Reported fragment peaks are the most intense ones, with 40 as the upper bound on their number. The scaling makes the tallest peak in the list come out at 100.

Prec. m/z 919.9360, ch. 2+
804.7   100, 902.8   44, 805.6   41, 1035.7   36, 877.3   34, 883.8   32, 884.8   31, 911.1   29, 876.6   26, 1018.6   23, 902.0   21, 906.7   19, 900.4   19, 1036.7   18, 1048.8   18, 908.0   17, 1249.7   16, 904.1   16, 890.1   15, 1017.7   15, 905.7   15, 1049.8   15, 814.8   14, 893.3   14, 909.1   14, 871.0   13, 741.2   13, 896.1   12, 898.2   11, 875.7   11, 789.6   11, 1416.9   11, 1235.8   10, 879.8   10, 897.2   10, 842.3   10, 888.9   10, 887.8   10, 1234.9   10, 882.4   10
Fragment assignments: 804.7 is y(7), 805.6 is y(7) isotope, 911.1 is p-H2O++, 1017.7 is b(9)-H2O, 1018.6 is b(9)-NH3, 1035.7 is b(9), 1036.7 is b(9) isotope, 1048.8 is y(9), 1049.8 is y(9) isotope, 1234.9 is y(11), 1416.9 is b(13)
Candidates:
1. FVDENGEMLPQGVEFK - high
PTMs: none
Formula: C82H123N19O27S
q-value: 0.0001
Neutral mass: 1837.857 Da
Stretches of unproven order: F1-N5, G6-E7, M8-L9, P10-V13, E14-K16

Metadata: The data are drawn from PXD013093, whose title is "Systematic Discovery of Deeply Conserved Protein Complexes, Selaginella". The origin of the sample is Selaginella moellendorffii. Peptides were generated by digestion with trypsin. The experiment used Orbitrap Fusion Lumos as its mass spectrometer. Low-resolution MS/MS; allow 0.5 m/z on fragment masses.